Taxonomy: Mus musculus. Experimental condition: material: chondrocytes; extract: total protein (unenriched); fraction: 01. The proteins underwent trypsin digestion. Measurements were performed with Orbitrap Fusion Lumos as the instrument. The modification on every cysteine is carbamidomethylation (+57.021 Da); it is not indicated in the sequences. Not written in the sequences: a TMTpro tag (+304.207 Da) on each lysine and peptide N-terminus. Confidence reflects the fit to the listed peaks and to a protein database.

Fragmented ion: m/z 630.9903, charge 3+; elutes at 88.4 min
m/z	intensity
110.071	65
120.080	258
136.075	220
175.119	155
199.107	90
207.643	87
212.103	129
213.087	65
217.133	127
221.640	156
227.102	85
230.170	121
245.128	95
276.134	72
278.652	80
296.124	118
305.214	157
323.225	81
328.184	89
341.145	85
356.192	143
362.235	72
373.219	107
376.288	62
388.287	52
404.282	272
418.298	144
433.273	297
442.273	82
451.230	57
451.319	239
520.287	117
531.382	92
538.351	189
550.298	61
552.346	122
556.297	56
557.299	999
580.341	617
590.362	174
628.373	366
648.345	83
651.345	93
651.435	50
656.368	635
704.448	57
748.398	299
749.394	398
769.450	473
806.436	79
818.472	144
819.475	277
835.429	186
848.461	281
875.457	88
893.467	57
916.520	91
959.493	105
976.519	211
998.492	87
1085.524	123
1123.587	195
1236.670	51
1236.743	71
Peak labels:
  175.119 y1+
  451.230 y3+
  550.298 y4+
  651.345 y5+
  748.398 y6+
  835.429 y7+
  998.492 y8+
  1085.524 y9+
  362.235 b1+
  433.273 b2+
  580.341 b3+
  806.436 b5+
  893.467 b6+
  875.457 b6-H2O+
  552.346 a3+
  120.080 F immonium
  136.075 Y immonium
  305.214 cleaved tag
Match: GAFPESYSPTVFER - 99%
Mods: only the fixed ones
Theoretical neutral mass: 1889.9484 Da
Precursor error: +0.3 ppm
Matched intensity: 28%
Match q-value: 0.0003
Measured neutral mass: 1889.949 Da
Order not fixed by the main ion series: P4-E5, F12-E13
Probable co-eluting peptide: HDVLFQVTQFPTR (3+), giving y3+ 373.219, y4+ 520.287, b2+ 557.299, y5+ 648.345, b3+ 656.368, y6+ 749.394, b4+ 769.450, y7+ 848.461, b5+ 916.520, y8+ 976.519, y9+ 1123.587, y10+ 1236.670